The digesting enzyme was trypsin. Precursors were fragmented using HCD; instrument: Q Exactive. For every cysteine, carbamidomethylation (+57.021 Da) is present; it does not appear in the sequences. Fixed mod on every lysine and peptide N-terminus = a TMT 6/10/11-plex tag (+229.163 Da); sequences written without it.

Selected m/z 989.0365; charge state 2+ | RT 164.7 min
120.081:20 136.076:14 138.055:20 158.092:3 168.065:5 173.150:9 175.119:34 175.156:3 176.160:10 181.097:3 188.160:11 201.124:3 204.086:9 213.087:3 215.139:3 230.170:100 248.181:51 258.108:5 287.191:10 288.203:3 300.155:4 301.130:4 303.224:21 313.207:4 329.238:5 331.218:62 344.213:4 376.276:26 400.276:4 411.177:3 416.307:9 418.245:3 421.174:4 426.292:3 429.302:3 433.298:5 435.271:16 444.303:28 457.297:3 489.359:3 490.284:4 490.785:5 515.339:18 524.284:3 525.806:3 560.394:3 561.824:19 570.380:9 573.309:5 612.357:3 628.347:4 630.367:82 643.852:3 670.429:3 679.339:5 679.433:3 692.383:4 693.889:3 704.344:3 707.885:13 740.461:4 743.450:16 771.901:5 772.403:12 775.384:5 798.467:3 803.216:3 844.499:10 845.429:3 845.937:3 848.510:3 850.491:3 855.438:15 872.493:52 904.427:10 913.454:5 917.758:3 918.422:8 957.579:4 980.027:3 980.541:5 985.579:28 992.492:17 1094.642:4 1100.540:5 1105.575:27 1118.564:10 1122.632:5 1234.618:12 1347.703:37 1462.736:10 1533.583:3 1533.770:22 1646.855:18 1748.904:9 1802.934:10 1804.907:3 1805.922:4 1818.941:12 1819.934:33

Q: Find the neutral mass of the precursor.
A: Mass (neutral) 1976.058 Da, computed as (m/z − 1.00728) × 2.

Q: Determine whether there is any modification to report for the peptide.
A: No modifications to list.

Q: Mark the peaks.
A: 175.119 -> y(1); 288.203 -> y(2); 435.271 -> y(3); 692.383 -> y(5); 855.438 -> y(6); 992.492 -> y(7); 1105.575 -> y(8); 1234.618 -> y(9); 1347.703 -> y(10); 1462.736 -> y(11); 1533.770 -> y(12); 1646.855 -> y(13); 331.218 -> b(1); 444.303 -> b(2); 515.339 -> b(3); 630.367 -> b(4); 743.450 -> b(5); 872.493 -> b(6); 985.579 -> b(7); 1122.632 -> b(8); 561.824 -> b(8)^2+; 771.901 -> b(11)^2+; 845.429 -> b(12)^2+; 1802.934 -> b(13); 158.092 -> y(1)-NH3; 418.245 -> y(3)-NH3; 426.292 -> b(2)-H2O; 612.357 -> b(4)-H2O; 303.224 -> a(1); 416.307 -> a(2); 844.499 -> a(6); 957.579 -> a(7); 1094.642 -> a(8); 980.027 -> precursor-H2O^2+; 258.108 -> internal-QE; 300.155 -> internal-IAD; 301.130 -> internal-HY; 421.174 -> internal-YQE; 120.081 -> immonium F; 136.076 -> immonium Y; 230.170 -> tag ion; 845.937 -> b(12)^2+ isotope

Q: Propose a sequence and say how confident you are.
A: TIADLELHYQEFIR
Estimated confidence: 0.99

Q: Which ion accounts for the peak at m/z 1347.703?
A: Peak at m/z 1347.703, assigned y(10): the last 10 residues (LELHYQEFIR), charge 1+.

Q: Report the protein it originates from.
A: Desmoplakin (DSP, P15924), residues 579 to 592.

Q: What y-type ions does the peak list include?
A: y1, y2, y3, y5, y6, y7, y8, y9, y10, y11, y12 and y13.